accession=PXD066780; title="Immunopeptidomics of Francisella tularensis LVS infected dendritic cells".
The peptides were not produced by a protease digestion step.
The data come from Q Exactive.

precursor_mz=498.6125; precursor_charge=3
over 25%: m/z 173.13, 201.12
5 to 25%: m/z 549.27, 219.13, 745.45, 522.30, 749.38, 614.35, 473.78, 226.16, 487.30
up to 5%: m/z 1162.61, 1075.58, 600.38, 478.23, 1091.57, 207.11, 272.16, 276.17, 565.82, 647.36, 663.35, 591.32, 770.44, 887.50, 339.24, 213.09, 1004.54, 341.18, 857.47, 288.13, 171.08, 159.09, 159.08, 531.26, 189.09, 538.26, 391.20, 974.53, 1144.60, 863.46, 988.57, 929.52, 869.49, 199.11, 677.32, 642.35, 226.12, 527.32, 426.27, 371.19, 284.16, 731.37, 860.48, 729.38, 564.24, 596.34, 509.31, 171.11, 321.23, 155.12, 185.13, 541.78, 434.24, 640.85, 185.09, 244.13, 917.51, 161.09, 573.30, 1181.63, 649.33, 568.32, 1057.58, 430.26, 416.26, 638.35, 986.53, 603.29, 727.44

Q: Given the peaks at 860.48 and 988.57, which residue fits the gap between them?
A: The step is 128.09; lysine (K) has residue mass 128.09 and matches it.

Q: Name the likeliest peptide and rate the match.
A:
- SIASFKDPKISTSL - 0.99

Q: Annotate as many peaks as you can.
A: 159.08 [int. AS] | 161.09 [int. ST-CO] | 171.08 [int. ST-H2O] | 173.13 [a2] | 185.09 [int. DP-CO] | 185.13 [int. IA] | 189.09 [int. ST] | 201.12 [b2] | 213.09 [int. DP] | 219.13 [y2] | 226.16 [int. PK] | 244.13 [int. KD] | 272.16 [b3] | 276.17 [int. FK] | 339.24 [int. PKI] | 341.18 [b4-H2O] | 391.20 [int. FKD] | 426.27 [int. PKIS] | 434.24 [int. ASFK] | 478.23 [int. SFKD] | 527.32 [int. PKIST] | 614.35 [int. PKISTS] | 638.35 [b12^2+] | 647.36 [y12^2+] | 727.44 [y7-H2O] | 731.37 [b7-H2O] | 745.45 [y7] | 749.38 [b7] | 860.48 [y8] | 974.53 [b9] | 988.57 [y9]

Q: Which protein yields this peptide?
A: Plastin-2 (Lcp1, Q61233, Mus musculus), residues 537 to 550.

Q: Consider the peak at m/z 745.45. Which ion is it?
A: The peak at m/z 745.45 is assigned to y7, which represents the last 7 residues (PKISTSL), charge 1+.

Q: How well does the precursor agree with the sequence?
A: Taking 498.6118 as the calculated m/z, the error equals +1.3 ppm.

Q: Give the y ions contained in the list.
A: y2, y7, y8, y9 and y12.